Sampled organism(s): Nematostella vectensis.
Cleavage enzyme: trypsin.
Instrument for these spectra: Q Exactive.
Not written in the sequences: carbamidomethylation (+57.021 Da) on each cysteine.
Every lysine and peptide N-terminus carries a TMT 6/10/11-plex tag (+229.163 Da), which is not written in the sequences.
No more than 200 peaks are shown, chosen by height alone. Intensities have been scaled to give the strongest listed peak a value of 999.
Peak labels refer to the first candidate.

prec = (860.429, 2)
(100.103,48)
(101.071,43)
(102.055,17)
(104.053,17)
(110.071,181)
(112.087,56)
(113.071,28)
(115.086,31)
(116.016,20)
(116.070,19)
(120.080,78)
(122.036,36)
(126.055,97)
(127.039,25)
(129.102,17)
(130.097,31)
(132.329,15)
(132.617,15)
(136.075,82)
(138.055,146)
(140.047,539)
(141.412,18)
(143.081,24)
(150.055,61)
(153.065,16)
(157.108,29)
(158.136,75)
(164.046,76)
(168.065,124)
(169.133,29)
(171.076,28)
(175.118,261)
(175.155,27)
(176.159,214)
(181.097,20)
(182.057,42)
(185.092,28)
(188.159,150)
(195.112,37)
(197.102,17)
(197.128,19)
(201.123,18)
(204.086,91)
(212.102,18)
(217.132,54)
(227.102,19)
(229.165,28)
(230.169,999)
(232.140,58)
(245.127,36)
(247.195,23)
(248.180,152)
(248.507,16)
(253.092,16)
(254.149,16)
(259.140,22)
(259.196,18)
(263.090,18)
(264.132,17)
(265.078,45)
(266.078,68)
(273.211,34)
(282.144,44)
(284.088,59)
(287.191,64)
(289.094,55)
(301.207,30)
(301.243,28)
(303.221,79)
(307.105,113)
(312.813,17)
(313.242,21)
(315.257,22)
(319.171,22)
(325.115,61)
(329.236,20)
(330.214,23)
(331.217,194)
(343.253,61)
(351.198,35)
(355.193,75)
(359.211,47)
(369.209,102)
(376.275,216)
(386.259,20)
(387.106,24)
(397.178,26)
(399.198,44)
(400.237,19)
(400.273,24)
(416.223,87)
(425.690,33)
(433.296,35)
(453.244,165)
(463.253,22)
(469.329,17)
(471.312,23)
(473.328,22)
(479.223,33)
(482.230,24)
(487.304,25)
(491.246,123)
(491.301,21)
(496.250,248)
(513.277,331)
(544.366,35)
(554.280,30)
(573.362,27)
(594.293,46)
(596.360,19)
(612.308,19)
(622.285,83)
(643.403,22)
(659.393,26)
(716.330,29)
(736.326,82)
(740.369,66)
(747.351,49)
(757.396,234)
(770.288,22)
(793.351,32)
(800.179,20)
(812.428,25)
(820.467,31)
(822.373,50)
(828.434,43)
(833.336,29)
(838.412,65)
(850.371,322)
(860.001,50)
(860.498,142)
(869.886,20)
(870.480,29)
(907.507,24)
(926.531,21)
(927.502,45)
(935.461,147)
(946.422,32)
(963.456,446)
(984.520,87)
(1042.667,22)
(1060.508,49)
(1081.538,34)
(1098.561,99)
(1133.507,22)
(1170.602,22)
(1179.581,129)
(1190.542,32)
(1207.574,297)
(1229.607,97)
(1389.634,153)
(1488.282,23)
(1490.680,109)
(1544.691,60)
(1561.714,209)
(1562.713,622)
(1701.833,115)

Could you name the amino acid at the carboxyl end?
Arginine, i.e. R.

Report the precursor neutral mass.
Take the m/z, subtract 1.00728, multiply what remains by 2, and you get 1718.843 Da.

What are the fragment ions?
175.118 y1 +R, 232.140 y2 +G, 319.171 y3 +S, 416.223 y4 +P, 513.277 y5 +P, 757.396 y7 +PF, 870.480 y8 +L, 927.502 y9 +G, 984.520 y10 +G, 1098.561 y11 +N, 1229.607 y12 +M, 1389.634 y13 +C, 331.217 b1 +T, 491.246 b2 +C, 622.285 b3 +M, 736.326 b4 +N, 793.351 b5 +G, 850.371 b6 +G, 963.456 b7 +L, 1060.508 b8 +P, 1207.574 b9 +F, 157.108 y1-H2O, 399.198 y4-NH3, 496.250 y5-NH3, 740.369 y7-NH3, 1081.538 y11-NH3, 946.422 b7-NH3, 1190.542 b9-NH3, 303.221 a1, 463.253 a2, 594.293 a3, 822.373 a6, 935.461 a7, 1179.581 a9, 264.132 PPS-H2O internal, 282.144 PPS internal, 104.053 M immonium, 112.087 R-NH3 immonium, 120.080 F immonium, 230.169 cleaved tag

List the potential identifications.
TCMNGGLPFPPSGR [99%]

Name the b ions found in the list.
b1, b2, b3, b4, b5, b6, b7, b8 and b9.

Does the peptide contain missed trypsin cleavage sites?
There are none.

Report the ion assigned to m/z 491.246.
m/z 491.246 is b2: the first 2 residues (TC), charge 1+.

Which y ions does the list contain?
y1, y2, y3, y4, y5, y7, y8, y9, y10, y11, y12 and y13.